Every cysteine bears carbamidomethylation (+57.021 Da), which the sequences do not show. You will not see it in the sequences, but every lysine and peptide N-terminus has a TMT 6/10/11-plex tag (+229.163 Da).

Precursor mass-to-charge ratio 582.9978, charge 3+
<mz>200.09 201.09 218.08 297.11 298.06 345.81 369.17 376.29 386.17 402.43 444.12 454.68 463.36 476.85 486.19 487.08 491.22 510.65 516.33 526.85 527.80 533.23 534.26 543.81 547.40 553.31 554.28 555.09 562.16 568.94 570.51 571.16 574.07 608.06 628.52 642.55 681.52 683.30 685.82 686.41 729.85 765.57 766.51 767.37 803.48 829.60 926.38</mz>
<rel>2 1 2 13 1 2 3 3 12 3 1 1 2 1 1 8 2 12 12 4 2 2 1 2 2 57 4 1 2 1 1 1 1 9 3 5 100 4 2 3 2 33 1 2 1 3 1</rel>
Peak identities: y2 +QA 218.08, y4 +PA 386.17, b3 +LLP 553.31, b4++ +H 345.81, b5++ +I 402.43, b9++ 608.06, b10++ +F 681.52, b12++ +PA 765.57, b13++ +Q 829.60, y4-NH3 369.17, y5-NH3 516.33, b3 isotope 554.28
Proposed peptide: LLPHIPADQFPAQA (very high)
Mods: only the fixed ones
Calculated mass: 1745.9667 Da
Mass error: +2.8 ppm
Backbone bonds with an ion: 7 of 13
Protein match: Tryptophanase (tnaA, Q8XB34)
Precursor neutral mass: 1745.972 Da
Specificity: one end was not made by the enzyme
Order not shown by the fragments: L1-P3, P6-Q9, P11-A12

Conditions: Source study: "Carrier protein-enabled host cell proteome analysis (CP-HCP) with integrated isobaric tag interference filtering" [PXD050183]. Organism: Escherichia coli. Sample conditions: strain: DH5-alpha; material: cell lysate digest; medium: LB broth. Digestion was done with trypsin. Mass spectrometer: Orbitrap Fusion. Fragmentation method: CID. The fragment scans are low resolution (about ±0.5 m/z).